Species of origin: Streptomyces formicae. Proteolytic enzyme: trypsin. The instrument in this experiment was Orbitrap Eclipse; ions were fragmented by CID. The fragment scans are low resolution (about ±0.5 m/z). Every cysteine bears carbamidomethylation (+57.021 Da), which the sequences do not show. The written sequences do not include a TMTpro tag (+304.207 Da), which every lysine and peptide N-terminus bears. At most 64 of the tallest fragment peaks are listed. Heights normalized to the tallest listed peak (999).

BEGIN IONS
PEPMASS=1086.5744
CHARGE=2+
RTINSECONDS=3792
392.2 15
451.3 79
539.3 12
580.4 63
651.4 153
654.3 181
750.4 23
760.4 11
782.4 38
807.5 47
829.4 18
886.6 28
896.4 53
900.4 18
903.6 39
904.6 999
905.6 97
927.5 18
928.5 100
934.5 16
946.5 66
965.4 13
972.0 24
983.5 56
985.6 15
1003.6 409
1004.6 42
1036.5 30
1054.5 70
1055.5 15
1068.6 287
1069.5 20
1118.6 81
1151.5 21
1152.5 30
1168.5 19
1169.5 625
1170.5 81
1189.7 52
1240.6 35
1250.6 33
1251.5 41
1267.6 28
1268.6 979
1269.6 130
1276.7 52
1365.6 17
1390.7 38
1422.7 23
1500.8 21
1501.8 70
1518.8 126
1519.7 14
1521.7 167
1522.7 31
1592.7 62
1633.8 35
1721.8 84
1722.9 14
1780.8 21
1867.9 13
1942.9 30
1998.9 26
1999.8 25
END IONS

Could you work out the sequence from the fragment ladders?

Given a precursor m/z of 1086.5744 and a charge of 2+, the neutral mass equals 2171.134 Da.

y series, read from the C-terminus, beginning at water plus a proton (19.018):
y1 451.3: +432.3 = K(+304.21)
y2 580.4: +129.1 = E
y3 651.4: +71.0 = A
y4 750.4: +99.0 = V
y5 807.5: +57.1 = G
y6 904.6: +97.1 = P
y7 1003.6: +99.0 = V
y8 1118.6: +115.0 = D
y9 1189.7: +71.1 = A
y10 1276.7: +87.0 = S
y11 1390.7: +114.0 = N
y12 1518.8: +128.1 = Q
y13 1633.8: +115.0 = D
y14 1780.8: +147.0 = F
Going from the last y ion to the whole peptide (MH+): 391.3 = S with the terminal +304.21

b series from the N-terminal end, starting value H+ (1.007):
b1 392.2: +391.2 = S with the terminal +304.21
b2 539.3: +147.1 = F
b3 654.3: +115.0 = D
b4 782.4: +128.1 = Q
b5 896.4: +114.0 = N
b6 983.5: +87.1 = S
b7 1054.5: +71.0 = A
b8 1169.5: +115.0 = D
b9 1268.6: +99.1 = V
b10 1365.6: +97.0 = P
b11 1422.7: +57.1 = G
b12 1521.7: +99.0 = V
b13 1592.7: +71.0 = A
b14 1721.8: +129.1 = E
(MH+ - H2O) less the final b ion: 432.3 = K(+304.21)

The match is the peptide SFDQNSADVPGVAEK. Its calculated mass is 2171.136 Da.

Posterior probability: 99%
Assigned peaks: y1 = 451.3, y2 = 580.4, y3 = 651.4, y4 = 750.4, y5 = 807.5, y6 = 904.6, y7 = 1003.6, y8 = 1118.6, y9 = 1189.7, y10 = 1276.7, y11 = 1390.7, y12 = 1518.8, y13 = 1633.8, y14 = 1780.8, b1 = 392.2, b2 = 539.3, b3 = 654.3, b4 = 782.4, b5 = 896.4, b6 = 983.5, b7 = 1054.5, b8 = 1169.5, b9 = 1268.6, b10 = 1365.6, b11 = 1422.7, b12 = 1521.7, b13 = 1592.7, b14 = 1721.8, y6-H2O = 886.6, y7-H2O = 985.6, y12-H2O = 1500.8, y12-NH3 = 1501.8, b6-H2O = 965.4, b7-H2O = 1036.5, b8-H2O = 1151.5, b8-NH3 = 1152.5, b9-H2O = 1250.6, b9-NH3 = 1251.5, a9 = 1240.6, y6 M+1 = 905.6, y7 M+1 = 1004.6, b7 M+1 = 1055.5, b8 M+1 = 1170.5, b9 M+1 = 1269.6, y12 M+1 = 1519.7, b12 M+1 = 1522.7, b14 M+1 = 1722.9